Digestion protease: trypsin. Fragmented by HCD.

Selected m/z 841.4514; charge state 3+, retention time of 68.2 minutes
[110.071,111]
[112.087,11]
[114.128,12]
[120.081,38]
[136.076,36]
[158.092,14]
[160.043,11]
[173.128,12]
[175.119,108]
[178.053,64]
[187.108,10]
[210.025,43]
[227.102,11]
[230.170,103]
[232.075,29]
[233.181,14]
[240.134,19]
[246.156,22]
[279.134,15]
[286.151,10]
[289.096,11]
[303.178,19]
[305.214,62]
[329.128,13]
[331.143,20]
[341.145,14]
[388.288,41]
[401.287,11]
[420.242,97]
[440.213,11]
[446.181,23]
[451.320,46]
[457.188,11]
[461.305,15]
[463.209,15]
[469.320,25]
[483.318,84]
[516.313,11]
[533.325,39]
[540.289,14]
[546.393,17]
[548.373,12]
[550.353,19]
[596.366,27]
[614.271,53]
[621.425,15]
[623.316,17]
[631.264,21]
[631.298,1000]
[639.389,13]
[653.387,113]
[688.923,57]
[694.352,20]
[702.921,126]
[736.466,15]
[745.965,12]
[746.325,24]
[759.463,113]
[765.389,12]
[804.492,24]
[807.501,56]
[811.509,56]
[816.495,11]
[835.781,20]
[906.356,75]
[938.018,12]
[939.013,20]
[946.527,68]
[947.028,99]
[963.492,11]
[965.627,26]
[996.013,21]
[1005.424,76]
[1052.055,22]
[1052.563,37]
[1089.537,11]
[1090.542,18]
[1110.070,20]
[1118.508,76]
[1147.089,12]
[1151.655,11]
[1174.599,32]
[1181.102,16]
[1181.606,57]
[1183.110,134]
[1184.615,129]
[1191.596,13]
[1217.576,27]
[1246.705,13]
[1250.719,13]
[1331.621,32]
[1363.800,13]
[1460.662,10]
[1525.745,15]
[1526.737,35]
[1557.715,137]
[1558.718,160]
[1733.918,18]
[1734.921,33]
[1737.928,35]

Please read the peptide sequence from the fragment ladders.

Precursor record: m/z 841.4514 | charge 3+ | neutral mass 2521.332 Da.

Beginning at water plus a proton (19.018), read the y ions from the C-terminus:
y1 175.119: +156.101 = R
y2 303.178: +128.059 = Q
y3 463.209: +160.031 = C(+57.02)
y5 631.298: +168.089 = perhaps A + P (order unknown)
y6 746.325: +115.027 = D
y7 906.356: +160.031 = C(+57.02)
y8 1005.424: +99.068 = V
y9 1118.508: +113.084 = L/I
y10 1217.576: +99.068 = V
y11 1331.621: +114.045 = N
y12 1460.662: +129.041 = E
y13 1557.715: +97.053 = P
From the last y ion to the intact peptide (MH+): 964.62 = unidentified residues

b ions, from the N-terminus, starting at a proton (1.007):
b1 420.242: +419.235 = D with the terminal +304.21
b2 533.325: +113.083 = L/I
b3 965.627: +432.302 = K(+304.21)

Putting the steps together: (+304.21)-DLK(+304.21)PENVLVC(+57.02)D{168.089}C(+57.02)QR. This is not a full sequence. Read L as L or I.

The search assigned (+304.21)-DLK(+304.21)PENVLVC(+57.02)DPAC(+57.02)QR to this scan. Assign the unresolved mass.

168.089: PA, 168.090 by calculation
Calculated mass 2521.328 Da; observed 2521.332 Da.

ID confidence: 0.99
Matched peaks:
112.087,Imm-R-NH3
158.092,y1-NH3+
175.119,y1+
227.102,PE internal
232.075,AC(+57.02) internal
286.151,y2-NH3+
289.096,C(+57.02)Q internal
303.178,y2+
305.214,intact tag
329.128,PAC(+57.02) internal
341.145,PEN internal
420.242,b1+
440.213,PENV internal
446.181,y3-NH3+
457.188,PAC(+57.02)Q internal
463.209,y3+
483.318,b3++
533.325,b2+
546.393,LK(+304.21) internal
596.366,b5++
614.271,y5-NH3+
631.298,y5+
653.387,b6++
702.921,b7++
746.325,y6+
759.463,b8++
835.781,p-NH3+++
906.356,y7+
938.018,b11-NH3++
946.527,b11++
947.028,b11++ isotope
965.627,b3+
1005.424,y8+
1052.055,y15++
1052.563,y15++ isotope
1118.508,y9+
1217.576,y10+
1331.621,y11+
1460.662,y12+
1557.715,y13+
1558.718,y13+ isotope